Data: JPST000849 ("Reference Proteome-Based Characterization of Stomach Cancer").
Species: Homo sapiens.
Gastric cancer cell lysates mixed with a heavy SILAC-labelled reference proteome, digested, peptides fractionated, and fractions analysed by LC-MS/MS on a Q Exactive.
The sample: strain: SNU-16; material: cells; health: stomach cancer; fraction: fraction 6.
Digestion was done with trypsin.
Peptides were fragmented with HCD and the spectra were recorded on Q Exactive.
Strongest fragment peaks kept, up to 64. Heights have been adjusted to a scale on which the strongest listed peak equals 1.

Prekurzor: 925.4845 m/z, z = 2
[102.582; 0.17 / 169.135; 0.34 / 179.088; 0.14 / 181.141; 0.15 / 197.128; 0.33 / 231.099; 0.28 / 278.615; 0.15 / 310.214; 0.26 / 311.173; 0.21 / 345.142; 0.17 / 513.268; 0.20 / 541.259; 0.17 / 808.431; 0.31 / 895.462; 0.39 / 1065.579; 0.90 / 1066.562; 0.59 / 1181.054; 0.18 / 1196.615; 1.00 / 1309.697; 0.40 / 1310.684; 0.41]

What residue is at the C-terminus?
Arginine, R.

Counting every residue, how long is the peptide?
It contains 17 residues.

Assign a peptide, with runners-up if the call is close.
TENPVIMGLSSQNGQLR(+6.02)
Certainty: 99%

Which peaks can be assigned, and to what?
181.141 = y1, 808.431 = y7, 895.462 = y8, 1065.579 = y10, 1196.615 = y11, 1309.697 = y12, 231.099 = b2, 345.142 = b3, 541.259 = b5, 513.268 = a5, 169.135 = PV-CO internal, 197.128 = PV internal, 310.214 = PVI internal, 311.173 = NPV internal

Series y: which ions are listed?
y1, y7, y8, y10, y11 and y12.

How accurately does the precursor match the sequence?
The deviation from the calculated m/z of 925.4802 is +4.6 ppm.

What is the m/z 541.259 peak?
m/z 541.259 is labelled b5, which refers to the first 5 residues (TENPV), charge 1+.